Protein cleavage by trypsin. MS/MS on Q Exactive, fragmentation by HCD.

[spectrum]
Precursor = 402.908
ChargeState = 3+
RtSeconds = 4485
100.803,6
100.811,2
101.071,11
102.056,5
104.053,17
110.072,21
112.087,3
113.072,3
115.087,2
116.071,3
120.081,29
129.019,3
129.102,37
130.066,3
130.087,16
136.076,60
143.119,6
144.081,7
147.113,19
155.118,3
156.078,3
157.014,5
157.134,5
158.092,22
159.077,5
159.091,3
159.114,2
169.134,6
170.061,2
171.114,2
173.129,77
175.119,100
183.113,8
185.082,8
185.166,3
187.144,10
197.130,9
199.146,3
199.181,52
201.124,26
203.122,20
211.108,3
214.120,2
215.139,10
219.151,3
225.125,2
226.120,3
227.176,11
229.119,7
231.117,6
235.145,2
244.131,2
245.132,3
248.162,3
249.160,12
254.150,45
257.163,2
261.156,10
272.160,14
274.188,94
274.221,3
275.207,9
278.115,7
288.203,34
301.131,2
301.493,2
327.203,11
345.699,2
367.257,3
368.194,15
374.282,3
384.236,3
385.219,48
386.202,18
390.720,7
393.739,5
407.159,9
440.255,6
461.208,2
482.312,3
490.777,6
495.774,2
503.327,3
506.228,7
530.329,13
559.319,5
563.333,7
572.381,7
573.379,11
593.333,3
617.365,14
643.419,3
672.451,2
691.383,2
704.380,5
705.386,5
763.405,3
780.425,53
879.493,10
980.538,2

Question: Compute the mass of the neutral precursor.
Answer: Neutral mass: 1205.702 Da; formula: (m/z − 1.00728) × 3.

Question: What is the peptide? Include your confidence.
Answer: LLTVYNEVKK
Estimated probability: 0.99
Alternative assignments: none

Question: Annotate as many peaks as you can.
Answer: 102.056 imm E; 129.102 y1-H2O; 130.087 y1-NH3; 136.076 imm Y; 147.113 y1; 199.181 a2; 227.176 b2; 275.207 y2; 374.282 y3; 390.720 y6^2; 407.159 internal-YNE; 440.255 y7^2; 490.777 y8^2; 503.327 y4; 506.228 internal-VYNE; 617.365 y5; 763.405 y6-NH3; 780.425 y6; 879.493 y7; 980.538 y8

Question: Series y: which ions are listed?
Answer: y1, y2, y3, y4, y5, y6, y7 and y8.

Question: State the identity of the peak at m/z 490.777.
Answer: m/z 490.777 represents y8^2, namely the last 8 residues (TVYNEVKK), charge 2+.

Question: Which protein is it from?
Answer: ATP synthase subunit b (ATP5PB, A0A8V1A4N7, Gallus gallus), residues 187 to 196.